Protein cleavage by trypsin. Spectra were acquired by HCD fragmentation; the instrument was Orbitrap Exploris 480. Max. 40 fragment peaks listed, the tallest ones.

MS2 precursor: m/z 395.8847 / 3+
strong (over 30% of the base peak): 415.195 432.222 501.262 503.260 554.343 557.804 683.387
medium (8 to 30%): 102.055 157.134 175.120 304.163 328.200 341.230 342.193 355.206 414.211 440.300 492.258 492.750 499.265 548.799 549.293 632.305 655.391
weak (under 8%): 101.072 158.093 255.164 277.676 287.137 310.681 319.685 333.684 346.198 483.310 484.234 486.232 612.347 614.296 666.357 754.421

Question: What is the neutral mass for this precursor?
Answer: 1184.632 Da, calculated as (m/z − 1.00728) × 3.

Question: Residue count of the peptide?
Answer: It contains 10 residues.

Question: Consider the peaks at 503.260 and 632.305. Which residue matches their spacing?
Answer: That is a gap of 129.045, so it matches glutamate (E) (residue mass 129.043).

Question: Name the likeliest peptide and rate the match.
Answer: ALRVNEAQER
Confidence: 99%
Other candidates: none

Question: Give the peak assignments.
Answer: 175.12: y1+, 304.16: y2+, 432.22: y3+, 503.26: y4+, 632.31: y5+, 501.26: y8++, 557.80: y9++, 341.23: b3+, 440.30: b4+, 554.34: b5+, 277.68: b5++, 683.39: b6+, 342.19: b6++, 754.42: b7+, 158.09: y1-NH3+, 287.14: y2-NH3+, 414.21: y3-H2O+, 415.20: y3-NH3+, 486.23: y4-NH3+, 614.30: y5-H2O+, 492.26: y8-H2O++, 492.75: y8-NH3++, 548.80: y9-H2O++, 549.29: y9-NH3++, 666.36: b6-NH3+, 333.68: b6-NH3++, 157.13: a2+, 655.39: a6+, 483.31: int. LRVN, 499.27: int. RVNE, 101.07: imm Q, 102.06: imm E

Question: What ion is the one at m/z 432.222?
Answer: The identity of the m/z 432.222 peak is y3+: the last 3 residues (QER), charge 1+.

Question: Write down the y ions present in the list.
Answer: y1, y2, y3, y4, y5, y8 and y9.

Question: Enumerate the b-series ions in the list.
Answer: b3, b4, b5, b6 and b7.

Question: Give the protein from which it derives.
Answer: RNA-binding protein (DVU_2215, Q729Y2, Nitratidesulfovibrio vulgaris), residues 72 to 81.